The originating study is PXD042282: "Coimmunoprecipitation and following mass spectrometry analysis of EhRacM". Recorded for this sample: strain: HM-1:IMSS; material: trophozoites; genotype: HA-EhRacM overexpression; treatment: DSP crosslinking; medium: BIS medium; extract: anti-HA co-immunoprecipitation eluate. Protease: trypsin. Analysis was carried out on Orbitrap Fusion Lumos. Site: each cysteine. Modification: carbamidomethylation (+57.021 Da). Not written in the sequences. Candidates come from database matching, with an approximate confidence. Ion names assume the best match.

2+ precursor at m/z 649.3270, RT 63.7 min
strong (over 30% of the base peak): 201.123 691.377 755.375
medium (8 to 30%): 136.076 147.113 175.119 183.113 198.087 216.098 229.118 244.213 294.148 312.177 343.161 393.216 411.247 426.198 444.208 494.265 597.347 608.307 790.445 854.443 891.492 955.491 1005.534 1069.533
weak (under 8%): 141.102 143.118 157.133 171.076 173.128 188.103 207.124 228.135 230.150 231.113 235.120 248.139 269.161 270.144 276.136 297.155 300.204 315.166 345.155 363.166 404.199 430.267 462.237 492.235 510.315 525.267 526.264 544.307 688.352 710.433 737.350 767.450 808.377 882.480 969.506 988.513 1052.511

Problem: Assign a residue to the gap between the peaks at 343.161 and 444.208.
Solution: gap=101.047; residue=threonine (T); residue mass=101.048

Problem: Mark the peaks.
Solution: y1 147.11, y2 294.15, y3 393.22, y4 494.27, y5 608.31, y6 755.38, y7 854.44, y8 955.49, y9 1069.53, b2 229.12, b3 343.16, b4 444.21, y2-CH4SO 230.15, y2-H2O 276.14, y4-CH4SO 430.27, y5-CH4SO 544.31, y6-CH4SO 691.38, y7-CH4SO 790.45, y8-CH4SO 891.49, y9-CH4SO 1005.53, y9-NH3 1052.51, y9-H2O(2+) 526.26, b4-H2O 426.20, b5-H2O 525.27, a2 201.12, a3 315.17, int(NT-CO) 188.10, int(NT-H2O) 198.09, int(NT) 216.10, int(LN) 228.14, int(FNT-H2O) 345.16, int(FNT) 363.17, int(NTVF) 462.24

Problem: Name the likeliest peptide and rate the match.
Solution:
  DLNTVFNTVM[Oxidation]K, probability 99%

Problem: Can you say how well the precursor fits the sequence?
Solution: Calculation gives m/z 649.3265, hence an error of +0.8 ppm.

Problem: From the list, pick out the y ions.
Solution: y1, y2, y3, y4, y5, y6, y7, y8 and y9.

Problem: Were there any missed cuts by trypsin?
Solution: No site was missed.

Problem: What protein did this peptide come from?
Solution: ENTH domain protein, putative (EHI_052870, B1N3L7), residues 330 to 340; the same sequence is also encoded elsewhere (other genes: 1).